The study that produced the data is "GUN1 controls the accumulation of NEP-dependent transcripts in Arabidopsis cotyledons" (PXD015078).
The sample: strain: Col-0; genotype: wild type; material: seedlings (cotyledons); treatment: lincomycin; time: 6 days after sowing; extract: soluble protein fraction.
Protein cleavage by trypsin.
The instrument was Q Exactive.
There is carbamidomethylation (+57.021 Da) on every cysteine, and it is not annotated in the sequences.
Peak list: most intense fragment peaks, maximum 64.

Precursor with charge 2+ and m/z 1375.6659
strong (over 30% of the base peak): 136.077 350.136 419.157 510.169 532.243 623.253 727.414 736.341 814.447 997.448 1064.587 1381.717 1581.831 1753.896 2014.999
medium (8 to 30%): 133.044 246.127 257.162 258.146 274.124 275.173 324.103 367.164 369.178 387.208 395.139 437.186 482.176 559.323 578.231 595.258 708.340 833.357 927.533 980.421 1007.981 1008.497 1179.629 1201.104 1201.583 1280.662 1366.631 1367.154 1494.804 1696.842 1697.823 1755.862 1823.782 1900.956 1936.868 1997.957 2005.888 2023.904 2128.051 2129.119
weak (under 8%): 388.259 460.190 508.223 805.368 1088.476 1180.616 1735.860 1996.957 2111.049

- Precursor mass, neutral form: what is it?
  Neutral mass: 2749.317 Da; formula: (m/z − 1.00728) × 2.

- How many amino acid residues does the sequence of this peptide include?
  The peptide is 25 residues long.

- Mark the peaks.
  y_2 +QK = 275.17 | y_3 +I = 388.26 | y_5 +GN = 559.32 | y_7 +PA = 727.41 | y_8 +S = 814.45 | y_9 +I = 927.53 | y_10 +H = 1064.59 | y_11 +D = 1179.63 | y_12 +T = 1280.66 | y_13 +T = 1381.72 | y_14 +I = 1494.80 | y_15 +S = 1581.83 | y_16 +D = 1696.84 | y_17 +G = 1753.90 | y_18 +F = 1900.96 | y_19 +N = 2015.00 | y_20 +L = 2128.05 | y_22²⁺ +CL = 1201.10 | b_3 +DAY = 350.14 | b_4 +C = 510.17 | b_5 +L = 623.25 | b_6 +L = 736.34 | b_8 +NF = 997.45 | b_16 = 1823.78 | b_17 +I = 1936.87 | b_18 +S = 2023.90 | y_2-H2O = 257.16 | y_2-NH3 = 258.15 | y_17-H2O = 1735.86 | y_19-H2O = 1996.96 | y_19-NH3 = 1997.96 | y_20-NH3 = 2111.05 | b_7-NH3 = 833.36 | b_8-NH3 = 980.42 | b_18-H2O = 2005.89 | a_4 = 482.18 | a_5 = 595.26 | a_6 = 708.34 | parent-NH3²⁺ = 1367.15 | internal-CL-CO = 246.13 | internal-CL = 274.12 | internal-YC = 324.10 | internal-CLL = 387.21 | internal-AYC = 395.14 | internal-YCL = 437.19 | internal-AYCL = 508.22 | immonium C(cam) = 133.04 | immonium Y = 136.08

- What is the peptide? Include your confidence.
  DAYCLLNFGDSITTDHISPAGNIQK
Assignment confidence: high
Alternative assignments: none found

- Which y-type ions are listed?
  y2, y3, y5, y7, y8, y9, y10, y11, y12, y13, y14, y15, y16, y17, y18, y19, y20 and y22.

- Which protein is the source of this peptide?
  Aconitate hydratase 3, mitochondrial (ACO3, Q9SIB9), residues 760 to 784; the same sequence is also encoded elsewhere (other genes: 2).